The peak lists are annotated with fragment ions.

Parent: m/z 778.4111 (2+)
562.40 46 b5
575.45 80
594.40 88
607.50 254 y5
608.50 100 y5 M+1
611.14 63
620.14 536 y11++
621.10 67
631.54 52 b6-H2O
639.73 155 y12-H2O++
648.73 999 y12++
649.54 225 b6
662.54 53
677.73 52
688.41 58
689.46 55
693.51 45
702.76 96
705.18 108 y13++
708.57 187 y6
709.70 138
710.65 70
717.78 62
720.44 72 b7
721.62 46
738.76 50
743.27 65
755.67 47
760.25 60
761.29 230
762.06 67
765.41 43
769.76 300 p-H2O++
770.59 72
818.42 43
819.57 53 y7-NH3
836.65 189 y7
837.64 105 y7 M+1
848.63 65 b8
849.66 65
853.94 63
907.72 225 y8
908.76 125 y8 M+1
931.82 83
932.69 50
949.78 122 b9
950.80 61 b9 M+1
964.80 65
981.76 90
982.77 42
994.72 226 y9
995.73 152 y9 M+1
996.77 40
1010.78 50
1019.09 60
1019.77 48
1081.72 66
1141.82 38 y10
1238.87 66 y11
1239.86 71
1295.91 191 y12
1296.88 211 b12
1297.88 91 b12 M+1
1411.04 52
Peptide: FLGPFSAQTPSYLK
How sure: 0.99
Next best: -
Calculated mass: 1554.8082 Da | Error: -0.4 ppm | Share of listed intensity explained: 66% | Bond coverage: 10 of 13 | Neutral mass: 1554.808 Da

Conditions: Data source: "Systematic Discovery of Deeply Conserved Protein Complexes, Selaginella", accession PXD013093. The sample was prepared from Selaginella moellendorffii. Sample conditions: run type: fraction series; material: green tissue; extract: native protein extract, size exclusion chromatography; fraction: SEC fraction 12. Protein cleavage by trypsin. Analysis was carried out on Orbitrap Fusion Lumos. Fragment m/z values are accurate only to about 0.5.